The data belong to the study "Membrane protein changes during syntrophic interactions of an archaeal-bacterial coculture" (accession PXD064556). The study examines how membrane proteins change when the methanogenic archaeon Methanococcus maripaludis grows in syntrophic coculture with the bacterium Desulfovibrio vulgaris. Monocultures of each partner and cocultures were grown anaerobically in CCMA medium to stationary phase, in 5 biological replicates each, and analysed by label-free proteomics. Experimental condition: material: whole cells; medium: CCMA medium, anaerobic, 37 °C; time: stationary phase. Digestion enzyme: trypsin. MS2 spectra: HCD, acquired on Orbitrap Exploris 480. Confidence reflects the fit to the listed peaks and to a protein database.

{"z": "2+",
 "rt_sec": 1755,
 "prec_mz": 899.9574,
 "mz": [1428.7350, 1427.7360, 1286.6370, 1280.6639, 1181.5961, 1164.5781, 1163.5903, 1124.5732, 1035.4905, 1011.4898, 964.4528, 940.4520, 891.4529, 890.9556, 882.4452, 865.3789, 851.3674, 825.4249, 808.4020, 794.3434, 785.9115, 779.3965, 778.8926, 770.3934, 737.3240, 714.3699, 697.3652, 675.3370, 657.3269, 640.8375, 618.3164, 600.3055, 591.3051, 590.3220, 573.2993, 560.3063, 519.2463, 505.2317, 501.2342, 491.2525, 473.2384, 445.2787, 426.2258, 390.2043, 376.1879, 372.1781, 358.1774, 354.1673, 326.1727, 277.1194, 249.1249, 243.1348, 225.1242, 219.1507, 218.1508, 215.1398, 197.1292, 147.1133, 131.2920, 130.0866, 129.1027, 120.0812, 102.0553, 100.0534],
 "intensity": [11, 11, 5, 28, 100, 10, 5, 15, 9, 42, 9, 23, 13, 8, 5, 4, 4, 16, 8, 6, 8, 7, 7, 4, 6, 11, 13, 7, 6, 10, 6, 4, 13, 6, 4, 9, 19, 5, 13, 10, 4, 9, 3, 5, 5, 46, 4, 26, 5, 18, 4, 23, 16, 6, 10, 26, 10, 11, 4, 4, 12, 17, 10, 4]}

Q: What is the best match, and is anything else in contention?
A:
#1 ELEFVGLADQHDNLAK | confident

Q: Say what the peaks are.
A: y11 1181.60 | b3 372.18 | y9 1011.49 | y12 1280.66 | a2 215.14 | b3-H2O 354.17 | b2 243.13 | y8 940.45 | b4 519.25 | internal EF 277.12 | imm. F 120.08 | y7 825.42 | b2-H2O 225.12 | y10 1124.57 | y6 697.37 | b4-H2O 501.23 | p-H2O++ 13C 891.45 | y11++ 591.31 | y1-H2O 129.10 | y1 147.11 | y13++ 714.37 | y13 13C 1428.74 | y13 1427.74 | y2 218.15 | y11-NH3 1164.58 | a1 102.06 | a4 491.25 | y12++ 640.84 | y5 560.31 | y4 445.28 | p-H2O++ 890.96 | y7-NH3 808.40 | y14++ 13C 779.40 | b6 675.34 | y14++ 778.89 | b6-H2O 657.33 | b5 618.32 | a5 590.32 | internal EFV 376.19 | internal LEF 390.20 | y11-H2O 1163.59 | y1-NH3 130.09 | b5-H2O 600.31 | internal EF-CO 249.12 | internal EFV-H2O 358.18

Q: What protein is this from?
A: Branched-chain amino acid ABC transporter, ATP binding protein (DVU_0715, Q72E64, Nitratidesulfovibrio vulgaris), residues 135 to 150.

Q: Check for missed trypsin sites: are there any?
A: No missed cleavages.

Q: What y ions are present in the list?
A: y1, y2, y4, y5, y6, y7, y8, y9, y10, y11, y12, y13 and y14.